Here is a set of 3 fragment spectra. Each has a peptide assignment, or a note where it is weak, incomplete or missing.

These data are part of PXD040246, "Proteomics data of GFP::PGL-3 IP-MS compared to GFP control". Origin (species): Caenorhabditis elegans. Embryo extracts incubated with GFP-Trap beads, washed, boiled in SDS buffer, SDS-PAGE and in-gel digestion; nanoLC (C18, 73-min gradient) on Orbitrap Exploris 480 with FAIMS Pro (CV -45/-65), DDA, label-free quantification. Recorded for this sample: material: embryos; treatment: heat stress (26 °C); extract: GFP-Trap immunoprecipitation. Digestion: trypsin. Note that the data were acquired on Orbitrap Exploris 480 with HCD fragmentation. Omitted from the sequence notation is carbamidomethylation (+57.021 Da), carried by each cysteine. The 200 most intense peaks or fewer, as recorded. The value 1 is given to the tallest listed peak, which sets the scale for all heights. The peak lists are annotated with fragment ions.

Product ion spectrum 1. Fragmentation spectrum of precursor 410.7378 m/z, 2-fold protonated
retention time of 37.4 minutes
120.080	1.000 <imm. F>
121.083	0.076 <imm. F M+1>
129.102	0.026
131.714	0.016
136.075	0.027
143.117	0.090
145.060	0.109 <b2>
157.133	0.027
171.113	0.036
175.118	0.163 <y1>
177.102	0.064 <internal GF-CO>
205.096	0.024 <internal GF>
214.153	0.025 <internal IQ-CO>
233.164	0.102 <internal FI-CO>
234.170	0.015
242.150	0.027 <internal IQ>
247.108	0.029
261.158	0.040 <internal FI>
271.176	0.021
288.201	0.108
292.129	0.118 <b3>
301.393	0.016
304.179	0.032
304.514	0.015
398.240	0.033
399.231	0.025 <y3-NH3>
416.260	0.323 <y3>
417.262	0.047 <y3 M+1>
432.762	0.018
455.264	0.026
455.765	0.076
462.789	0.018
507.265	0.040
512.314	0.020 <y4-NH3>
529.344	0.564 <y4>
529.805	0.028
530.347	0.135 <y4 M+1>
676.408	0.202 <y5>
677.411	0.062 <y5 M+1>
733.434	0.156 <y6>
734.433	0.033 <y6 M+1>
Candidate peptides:
1) SGFIIQR, 30%
2) SFGIIQR, 5%
3) something else, 65%

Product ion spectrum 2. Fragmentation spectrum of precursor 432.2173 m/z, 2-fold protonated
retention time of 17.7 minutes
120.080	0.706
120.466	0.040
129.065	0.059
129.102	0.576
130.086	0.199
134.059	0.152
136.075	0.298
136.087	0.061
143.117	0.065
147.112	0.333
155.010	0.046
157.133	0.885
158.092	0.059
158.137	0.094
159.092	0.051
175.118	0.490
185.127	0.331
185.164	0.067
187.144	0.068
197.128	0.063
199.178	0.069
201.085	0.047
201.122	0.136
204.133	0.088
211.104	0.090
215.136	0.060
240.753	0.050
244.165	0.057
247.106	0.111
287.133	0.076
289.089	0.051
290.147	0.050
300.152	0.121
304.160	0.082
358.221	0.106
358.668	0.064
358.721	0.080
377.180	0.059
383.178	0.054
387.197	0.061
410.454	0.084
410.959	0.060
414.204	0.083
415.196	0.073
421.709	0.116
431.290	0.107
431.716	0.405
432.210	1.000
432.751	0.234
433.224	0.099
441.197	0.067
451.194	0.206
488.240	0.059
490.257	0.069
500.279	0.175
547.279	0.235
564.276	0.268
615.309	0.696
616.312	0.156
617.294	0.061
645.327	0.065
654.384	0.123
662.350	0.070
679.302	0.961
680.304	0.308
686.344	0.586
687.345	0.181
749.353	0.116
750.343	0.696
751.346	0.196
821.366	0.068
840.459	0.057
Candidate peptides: unknown

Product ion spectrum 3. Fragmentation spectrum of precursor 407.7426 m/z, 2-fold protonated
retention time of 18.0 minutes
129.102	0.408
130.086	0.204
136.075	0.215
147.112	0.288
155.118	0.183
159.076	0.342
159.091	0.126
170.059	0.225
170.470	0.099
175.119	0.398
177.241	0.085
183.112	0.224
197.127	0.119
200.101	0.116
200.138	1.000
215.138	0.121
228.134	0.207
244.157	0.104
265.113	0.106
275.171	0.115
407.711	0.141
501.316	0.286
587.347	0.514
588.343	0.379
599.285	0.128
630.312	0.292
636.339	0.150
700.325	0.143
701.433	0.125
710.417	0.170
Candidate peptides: unassigned